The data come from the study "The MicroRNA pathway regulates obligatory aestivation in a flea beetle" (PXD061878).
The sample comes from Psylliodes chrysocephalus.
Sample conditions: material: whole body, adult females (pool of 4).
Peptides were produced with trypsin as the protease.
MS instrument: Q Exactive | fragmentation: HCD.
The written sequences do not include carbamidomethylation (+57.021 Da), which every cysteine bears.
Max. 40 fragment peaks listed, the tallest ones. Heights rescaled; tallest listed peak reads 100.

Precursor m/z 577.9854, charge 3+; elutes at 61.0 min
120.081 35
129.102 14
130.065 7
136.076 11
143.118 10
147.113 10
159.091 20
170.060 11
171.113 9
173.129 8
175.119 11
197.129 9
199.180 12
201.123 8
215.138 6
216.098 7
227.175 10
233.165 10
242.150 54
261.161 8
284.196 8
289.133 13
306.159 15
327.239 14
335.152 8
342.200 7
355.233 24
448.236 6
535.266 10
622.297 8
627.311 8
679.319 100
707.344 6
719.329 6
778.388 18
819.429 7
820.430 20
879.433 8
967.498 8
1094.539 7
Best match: GALIIGITNTVGSSICR 99%
Precursor mass error: -0.3 ppm
Share of listed intensity explained: 61%
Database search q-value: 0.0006
Protein match: glutamine--fructose-6-phosphate transaminase (isomerizing) (PSYICH_LOCUS6960, A0A9P0CR96)
Species: Psylliodes chrysocephalus
Precursor neutral mass: 1730.934 Da
Peak assignments:
120.081 35 unassigned
129.102 14 unassigned
130.065 7 unassigned
136.076 11 unassigned
143.118 10 internal-IG-CO
147.113 10 unassigned
159.091 20 unassigned
170.060 11 unassigned
171.113 9 internal-IG
173.129 8 internal-TV-CO
175.119 11 y1
197.129 9 internal-IT-H2O
199.180 12 internal-LI-CO
201.123 8 internal-TV
215.138 6 internal-IT
216.098 7 internal-TN
227.175 10 internal-LI
233.165 10 unassigned
242.150 54 b3
261.161 8 unassigned
284.196 8 internal-IIG
289.133 13 unassigned
306.159 15 unassigned
327.239 14 a4
335.152 8 y2
342.200 7 unassigned
355.233 24 b4
448.236 6 y3
535.266 10 y4
622.297 8 y5
627.311 8 unassigned
679.319 100 y6
707.344 6 unassigned
719.329 6 unassigned
778.388 18 y7
819.429 7 unassigned
820.430 20 unassigned
879.433 8 y8
967.498 8 unassigned
1094.539 7 unassigned